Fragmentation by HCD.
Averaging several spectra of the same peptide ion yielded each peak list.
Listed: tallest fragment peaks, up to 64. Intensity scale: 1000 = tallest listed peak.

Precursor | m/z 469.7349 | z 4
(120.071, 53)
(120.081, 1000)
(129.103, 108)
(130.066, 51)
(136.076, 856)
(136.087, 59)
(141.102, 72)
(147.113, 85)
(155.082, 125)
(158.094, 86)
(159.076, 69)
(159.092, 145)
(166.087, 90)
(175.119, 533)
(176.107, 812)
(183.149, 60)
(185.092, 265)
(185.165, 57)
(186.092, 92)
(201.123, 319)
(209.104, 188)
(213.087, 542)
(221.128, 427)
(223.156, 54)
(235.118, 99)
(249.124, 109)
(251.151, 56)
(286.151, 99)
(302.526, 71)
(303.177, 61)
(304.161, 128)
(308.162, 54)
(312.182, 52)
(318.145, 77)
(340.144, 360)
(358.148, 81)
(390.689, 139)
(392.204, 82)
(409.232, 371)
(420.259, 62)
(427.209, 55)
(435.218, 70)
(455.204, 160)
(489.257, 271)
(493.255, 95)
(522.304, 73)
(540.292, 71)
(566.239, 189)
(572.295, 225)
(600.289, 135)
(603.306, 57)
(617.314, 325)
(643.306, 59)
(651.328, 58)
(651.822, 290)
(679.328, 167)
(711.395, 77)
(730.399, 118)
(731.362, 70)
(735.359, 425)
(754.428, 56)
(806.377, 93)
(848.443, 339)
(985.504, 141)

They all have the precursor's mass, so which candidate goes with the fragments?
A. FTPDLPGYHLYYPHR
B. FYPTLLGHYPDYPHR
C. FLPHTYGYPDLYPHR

Option A, FTPDLPGYHLYYPHR. Matching the b and y ions to the spectrum gives 10 for A, 4 for B and 4 for C.

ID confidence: confident
Annotated peaks: 120.081 = imm(F) | 136.076 = imm(Y) | 155.082 = internal PG | 158.094 = y1-17 | 175.119 = y1 | 185.092 = internal PD-28 | 186.092 = internal PD-28+i | 213.087 = internal PD | 221.128 = a2 | 223.156 = internal HL-28 | 235.118 = internal PH | 249.124 = b2 | 251.151 = internal HL | 312.182 = y2 | 318.145 = internal PGY | 358.148 = internal GYH | 392.204 = y3-17 | 409.232 = y3 | 455.204 = internal PGYH | 493.255 = y7^2 | 572.295 = y4 | 643.306 = y10-17^2 | 651.822 = y10^2 | 731.362 = internal PGYHLY | 735.359 = y5 | 848.443 = y6 | 985.504 = y7